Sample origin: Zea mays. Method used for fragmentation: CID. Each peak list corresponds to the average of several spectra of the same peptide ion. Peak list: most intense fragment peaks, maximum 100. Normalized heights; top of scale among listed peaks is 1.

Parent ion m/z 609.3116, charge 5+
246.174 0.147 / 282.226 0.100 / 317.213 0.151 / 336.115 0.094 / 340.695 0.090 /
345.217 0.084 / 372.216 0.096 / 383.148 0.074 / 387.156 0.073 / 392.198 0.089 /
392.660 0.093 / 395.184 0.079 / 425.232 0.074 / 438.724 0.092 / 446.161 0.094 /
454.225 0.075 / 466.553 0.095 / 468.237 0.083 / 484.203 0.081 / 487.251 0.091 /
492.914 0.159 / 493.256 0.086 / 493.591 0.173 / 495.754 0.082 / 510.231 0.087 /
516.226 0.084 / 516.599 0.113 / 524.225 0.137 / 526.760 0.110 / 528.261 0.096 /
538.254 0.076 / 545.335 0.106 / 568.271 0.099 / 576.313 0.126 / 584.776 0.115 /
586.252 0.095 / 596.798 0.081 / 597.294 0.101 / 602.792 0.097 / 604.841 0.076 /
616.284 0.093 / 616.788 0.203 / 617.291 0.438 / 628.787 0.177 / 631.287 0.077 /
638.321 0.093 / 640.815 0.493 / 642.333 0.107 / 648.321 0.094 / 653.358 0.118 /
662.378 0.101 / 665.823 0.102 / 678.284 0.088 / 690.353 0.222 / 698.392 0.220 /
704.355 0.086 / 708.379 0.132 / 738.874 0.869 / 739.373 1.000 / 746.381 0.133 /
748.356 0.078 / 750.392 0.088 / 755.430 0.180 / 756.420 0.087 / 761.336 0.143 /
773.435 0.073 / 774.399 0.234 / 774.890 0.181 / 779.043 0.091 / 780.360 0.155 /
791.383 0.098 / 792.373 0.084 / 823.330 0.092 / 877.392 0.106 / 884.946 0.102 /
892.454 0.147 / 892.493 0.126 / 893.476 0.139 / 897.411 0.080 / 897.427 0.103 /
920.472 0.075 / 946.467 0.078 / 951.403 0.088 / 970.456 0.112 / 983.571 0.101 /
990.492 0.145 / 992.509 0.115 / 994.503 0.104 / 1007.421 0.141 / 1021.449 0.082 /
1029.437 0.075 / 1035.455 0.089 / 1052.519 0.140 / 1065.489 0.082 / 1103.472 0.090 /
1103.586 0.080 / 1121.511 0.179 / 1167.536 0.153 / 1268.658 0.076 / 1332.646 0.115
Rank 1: VIIMNHPGQIGN[Deamidated]GYAPVLDC[Carbamidomethyl]HTSHIAVK
Certainty: 0.99
Intensity explained: 43%
Bonds covered: 15 of 27
Peaks accounted for: 246.174 (y2) | 317.213 (y3) | 336.115 (internal N[Deamidated]GY) | 383.148 (internal MNH) | 425.232 (internal PVLD) | 487.251 (b9-NH3++) | 492.914 (y13+++) | 493.256 (y13+++ 13C) | 495.754 (b9++) | 516.599 (y14+++) | 526.760 (y9++) | 568.271 (internal PGQIGN[Deamidated]) | 638.321 (b12++) | 640.815 (y11++) | 690.353 (y12++) | 708.379 (b6) | 738.874 (y13++) | 739.373 (y13++ 13C) | 748.356 (b14++) | 755.430 (y7) | 774.399 (y14++) | 774.890 (b15-H2O++) | 779.043 (y22+++) | 892.493 (y8) | 970.456 (y18++) | 990.492 (b9) | 1052.519 (y9) | 1103.586 (b10) | 1167.536 (y10) | 1332.646 (b13)